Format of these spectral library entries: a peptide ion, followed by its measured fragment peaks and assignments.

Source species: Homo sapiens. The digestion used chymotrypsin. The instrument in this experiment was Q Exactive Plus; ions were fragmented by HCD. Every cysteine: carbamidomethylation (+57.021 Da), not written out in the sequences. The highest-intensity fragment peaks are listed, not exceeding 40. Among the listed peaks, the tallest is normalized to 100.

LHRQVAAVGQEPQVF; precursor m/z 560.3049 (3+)
101.071 15 immonium Q
102.055 15 immonium E
110.071 14 immonium H
115.087 45
120.081 81 immonium F
129.102 64
136.075 22
166.086 69 y1+
186.087 15 internal GQ
188.070 16
198.123 13 internal PQ-CO
205.097 9
209.091 10
219.112 14
226.118 87 internal PQ
251.149 10 b2+
265.154 24 y2+
280.164 9
315.129 12 internal GQE
325.186 13 internal PQV
353.211 10 b6++
388.729 25 b7++
438.263 31 b8++
466.774 20 b9++
475.288 18
503.291 12
530.803 44 b10++
581.326 9
595.325 100 b11++
634.382 9 b5+
643.849 12 b12++
652.367 9
705.419 13 b6+
707.880 24 b13++
776.453 24 b7+
847.527 11 a8+
875.519 36 b8+
932.540 13 b9+
1060.604 14 b10+
1189.642 28 b11+
Certainty: secure

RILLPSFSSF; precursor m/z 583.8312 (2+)
103.055 3
120.081 100 immonium F
132.102 3
136.075 4
147.076 6 internal SS-CO
157.060 5 internal SS-H2O
166.086 57 y1+
175.071 12 internal SS
185.092 4 internal PS
207.112 10
217.097 5
235.107 11 y2-H2O+
253.118 40 y2+
297.210 3 b5++
304.129 14
314.150 5 internal PSF-H2O
322.139 5 y3-H2O+
331.720 4 b6-H2O++
332.160 4 internal PSF
340.149 4 y3+
383.276 10 b3+
401.182 8
419.192 3 internal PSFS
439.764 3
448.770 3 b8-H2O++
468.365 18 a4+
496.359 67 b4+
652.450 5 a6+
662.435 21 b6-H2O+
671.303 7 y6+
680.444 38 b6+
799.516 25 a7+
827.511 29 b7+
886.550 17 a8+
896.534 15 b8-H2O+
914.544 24 b8+
973.581 10 a9+
983.567 7 b9-H2O+
984.558 3 b9-NH3+
1001.576 11 b9+
Certainty: secure